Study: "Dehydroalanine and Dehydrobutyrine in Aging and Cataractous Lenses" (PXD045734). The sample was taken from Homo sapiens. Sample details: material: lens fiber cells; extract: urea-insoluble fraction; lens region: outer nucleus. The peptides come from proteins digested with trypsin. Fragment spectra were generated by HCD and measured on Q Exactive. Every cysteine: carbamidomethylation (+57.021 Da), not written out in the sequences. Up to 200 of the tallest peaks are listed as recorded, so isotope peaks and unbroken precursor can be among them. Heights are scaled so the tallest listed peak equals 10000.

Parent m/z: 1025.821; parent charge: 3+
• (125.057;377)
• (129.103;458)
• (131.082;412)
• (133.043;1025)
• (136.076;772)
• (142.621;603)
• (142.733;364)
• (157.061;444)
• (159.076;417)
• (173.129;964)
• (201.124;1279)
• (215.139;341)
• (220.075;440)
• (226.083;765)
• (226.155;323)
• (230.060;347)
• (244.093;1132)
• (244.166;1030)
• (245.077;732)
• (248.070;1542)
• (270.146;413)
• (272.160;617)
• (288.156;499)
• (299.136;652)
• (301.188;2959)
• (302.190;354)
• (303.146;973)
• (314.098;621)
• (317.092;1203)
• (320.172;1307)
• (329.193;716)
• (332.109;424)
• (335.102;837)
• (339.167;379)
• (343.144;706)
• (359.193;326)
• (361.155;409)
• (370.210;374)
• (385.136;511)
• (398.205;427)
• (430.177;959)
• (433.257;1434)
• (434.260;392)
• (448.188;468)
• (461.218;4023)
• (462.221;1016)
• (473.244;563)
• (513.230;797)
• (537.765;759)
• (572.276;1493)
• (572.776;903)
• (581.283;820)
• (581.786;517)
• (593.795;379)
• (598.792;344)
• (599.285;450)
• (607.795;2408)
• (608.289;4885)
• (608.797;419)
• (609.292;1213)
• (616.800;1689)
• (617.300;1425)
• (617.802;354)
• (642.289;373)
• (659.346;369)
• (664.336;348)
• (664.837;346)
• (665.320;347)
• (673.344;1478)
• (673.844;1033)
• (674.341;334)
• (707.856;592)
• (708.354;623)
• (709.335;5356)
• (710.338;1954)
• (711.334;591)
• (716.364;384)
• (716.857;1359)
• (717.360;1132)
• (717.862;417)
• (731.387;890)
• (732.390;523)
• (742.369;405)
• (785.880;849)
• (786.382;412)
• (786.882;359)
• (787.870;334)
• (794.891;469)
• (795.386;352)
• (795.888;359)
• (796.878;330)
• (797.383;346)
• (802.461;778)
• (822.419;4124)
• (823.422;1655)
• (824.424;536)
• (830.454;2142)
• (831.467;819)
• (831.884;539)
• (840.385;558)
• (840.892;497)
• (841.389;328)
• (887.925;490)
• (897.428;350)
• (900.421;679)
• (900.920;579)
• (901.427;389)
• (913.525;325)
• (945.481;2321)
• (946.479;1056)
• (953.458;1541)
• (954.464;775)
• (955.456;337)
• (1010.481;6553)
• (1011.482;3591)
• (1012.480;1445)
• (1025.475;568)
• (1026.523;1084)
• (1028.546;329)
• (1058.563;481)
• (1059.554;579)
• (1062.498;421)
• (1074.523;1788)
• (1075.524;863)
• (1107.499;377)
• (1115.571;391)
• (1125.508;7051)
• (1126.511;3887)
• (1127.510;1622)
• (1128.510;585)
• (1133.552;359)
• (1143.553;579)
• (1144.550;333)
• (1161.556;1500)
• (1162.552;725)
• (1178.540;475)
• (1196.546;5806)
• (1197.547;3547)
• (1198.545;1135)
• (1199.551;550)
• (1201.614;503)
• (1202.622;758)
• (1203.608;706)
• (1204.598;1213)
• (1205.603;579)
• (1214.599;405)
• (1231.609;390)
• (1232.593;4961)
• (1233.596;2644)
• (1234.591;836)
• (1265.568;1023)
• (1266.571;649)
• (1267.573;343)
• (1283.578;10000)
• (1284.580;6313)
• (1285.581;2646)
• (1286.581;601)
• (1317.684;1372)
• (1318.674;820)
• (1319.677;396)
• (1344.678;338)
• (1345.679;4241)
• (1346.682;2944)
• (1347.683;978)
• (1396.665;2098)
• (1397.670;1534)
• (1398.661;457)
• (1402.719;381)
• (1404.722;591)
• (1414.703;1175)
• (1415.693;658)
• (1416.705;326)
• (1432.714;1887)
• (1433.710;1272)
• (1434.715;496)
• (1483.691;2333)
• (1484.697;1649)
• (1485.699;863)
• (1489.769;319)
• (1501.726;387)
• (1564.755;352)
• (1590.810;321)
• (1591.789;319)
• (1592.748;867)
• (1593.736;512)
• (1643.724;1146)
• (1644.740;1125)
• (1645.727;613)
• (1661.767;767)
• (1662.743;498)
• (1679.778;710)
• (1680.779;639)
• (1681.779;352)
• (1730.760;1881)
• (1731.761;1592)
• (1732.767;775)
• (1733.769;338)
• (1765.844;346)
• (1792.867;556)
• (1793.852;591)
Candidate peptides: {"YRLPSNVDQ[Deamidated]SALSCSLSADGMLTFCGPK": "confident"}
Modifications: deamidation on Q9 | Matched intensity: 87% | Neutral mass: 3074.441 Da | Order not shown by the fragments: Y1-R2, P4-N6, P27-K28
Marked peaks: y12+ = 1283.58, y10+ = 1125.51, y9+ = 1010.48, y12+ 13C = 1284.58, y11+ = 1196.55, y6+ = 709.34, b11+ = 1232.59, y5+ = 608.29, b12+ = 1345.68, y7+ = 822.42, y4+ = 461.22, y10+ 13C = 1126.51, y9+ 13C = 1011.48, y11+ 13C = 1197.55, y3+ = 301.19, b12+ 13C = 1346.68, y12+ 13C2 = 1285.58, b11+ 13C = 1233.60, b11-H2O++ = 607.80, y14+ = 1483.69, b8+ = 945.48, b7+ = 830.45, y13+ = 1396.67, y6+ 13C = 710.34, b13+ = 1432.71, y16+ = 1730.76, b9+ = 1074.52, b11++ = 616.80, y7+ 13C = 823.42, y14+ 13C = 1484.70, y10+ 13C2 = 1127.51, y16+ 13C = 1731.76, internal-SC = 248.07, y8+ = 953.46, y13+ 13C = 1397.67, b10+ = 1161.56, b10-H2O++ = 572.28, b12++ = 673.34, y9+ 13C2 = 1012.48, b3+ = 433.26, b11++ 13C = 617.30, a12+ = 1317.68, b13++ = 716.86, b2+ = 320.17, internal-LS = 201.12, b13+ 13C = 1433.71, y5+ 13C = 609.29, a11+ = 1204.60, internal-SCS-H2O = 317.09, b13-H2O+ = 1414.70, y15+ = 1643.72, y11+ 13C2 = 1198.55, b13++ 13C = 717.36, internal-ADG = 244.09, y15+ 13C = 1644.74, b8+ 13C = 946.48, b12++ 13C = 673.84, y2+ = 244.17, imm(C(cam)) = 133.04, y12-H2O+ = 1265.57, y4+ 13C = 462.22, b12+ 13C2 = 1347.68, b2-NH3+ = 303.15, internal-LS-CO = 173.13, b10-H2O++ 13C = 572.78, b6+ = 731.39, b14+ = 1592.75, b9+ 13C = 1075.52, y14+ 13C2 = 1485.70, internal-SCS = 335.10, b11+ 13C2 = 1234.59, b10++ = 581.28, internal-PSNVD = 513.23, a7+ = 802.46, y8+ 13C = 954.46, y16+ 13C2 = 1732.77, imm(Y) = 136.08, b15-H2O+ = 1661.77, b9++ = 537.77, internal-DQ[Deamidated] = 245.08, b10+ 13C = 1162.55, b15+ = 1679.78, internal-LSC-H2O = 343.14, internal-PSN = 299.14, y12-H2O+ 13C = 1266.57, b15+ 13C = 1680.78, b13-H2O++ 13C = 708.35, internal-DQ[Deamidated]S-H2O = 314.10, internal-SAL = 272.16, y12+ 13C3 = 1286.58, b13-H2O++ = 707.86, a13+ = 1404.72, y10+ 13C3 = 1128.51, a11+ 13C = 1205.60, b10-H2O+ = 1143.55, b8++ = 473.24, b15++ = 840.39, b16+ = 1792.87, y11+ 13C3 = 1199.55, b15-NH3++ = 831.88, y7+ 13C2 = 824.42, b6+ 13C = 732.39, b10++ 13C = 581.79, internal-SLS = 288.16, b15-NH3+ = 1662.74, b15++ 13C = 840.89, b13+ 13C2 = 1434.72, b16-H2O++ = 887.93, y11-H2O+ = 1178.54, internal-LSCS = 448.19, y1-H2O+ = 129.10, y13+ 13C2 = 1398.66, internal-SC-CO = 220.08, internal-PSNV = 398.21, internal-DQ[Deamidated]S = 332.11, internal-SA = 159.08, b13++ 13C2 = 717.86, internal-SLS-H2O = 270.15, internal-SA-CO = 131.08, internal-LSC = 361.16, b3+ 13C = 434.26, y10-H2O+ = 1107.50, y12++ = 642.29, y3+ 13C = 302.19, b11++ 13C2 = 617.80, a14+ = 1564.76, b15+ 13C2 = 1681.78, b12-H2O++ = 664.34, internal-SC-H2O = 230.06, b12-H2O++ 13C = 664.84, b14++ 13C = 797.38, y12-H2O+ 13C2 = 1267.57, internal-LT = 215.14, y16+ 13C3 = 1733.77, b14-H2O++ = 787.87, b12++ 13C2 = 674.34, b10-H2O+ 13C = 1144.55, b14++ = 796.88, b15++ 13C2 = 841.39, internal-SALS = 359.19, y2-H2O+ = 226.16